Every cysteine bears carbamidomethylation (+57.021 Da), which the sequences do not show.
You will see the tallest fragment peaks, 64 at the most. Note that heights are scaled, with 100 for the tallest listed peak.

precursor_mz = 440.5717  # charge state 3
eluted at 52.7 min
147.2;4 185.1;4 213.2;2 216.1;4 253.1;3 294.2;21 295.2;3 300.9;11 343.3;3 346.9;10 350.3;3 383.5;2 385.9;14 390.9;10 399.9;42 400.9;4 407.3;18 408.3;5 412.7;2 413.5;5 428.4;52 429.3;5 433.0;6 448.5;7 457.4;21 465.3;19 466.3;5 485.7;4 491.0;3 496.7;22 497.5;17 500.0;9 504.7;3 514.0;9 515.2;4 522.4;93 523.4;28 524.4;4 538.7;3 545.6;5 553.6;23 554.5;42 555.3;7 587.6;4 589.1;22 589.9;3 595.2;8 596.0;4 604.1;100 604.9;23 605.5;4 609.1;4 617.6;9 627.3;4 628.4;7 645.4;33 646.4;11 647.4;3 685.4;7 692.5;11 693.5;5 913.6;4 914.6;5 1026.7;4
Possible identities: {"IVHDYK(ac)DIFK": "99%"}
Chemical formula: C63H94N14O17; Intensity explained: 62%; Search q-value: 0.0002; Protein match: Histone acetyltransferase p300 (EP300, Q09472); Protein positions: 1479-1488
Interpreted peaks:
147.2 → y1
213.2 → b2
294.2 → y2
346.9 → y5 2+
350.3 → b3
390.9 → b6-H2O 2+
399.9 → b6 2+
407.3 → y3
408.3 → y3 M+1
428.4 → y6 2+
457.4 → b7 2+
465.3 → b4
466.3 → b4 M+1
485.7 → y7 2+
514.0 → b8 2+
522.4 → y4
523.4 → y4 M+1
554.5 → y8 2+
604.1 → y9 2+
628.4 → b5
692.5 → y5
693.5 → y5 M+1
913.6 → b7
1026.7 → b8

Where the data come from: Proteolytic enzyme: trypsin. The instrument in this experiment was LTQ Orbitrap Elite; ions were fragmented by CID. Expect fragment mass errors of up to 0.5 m/z.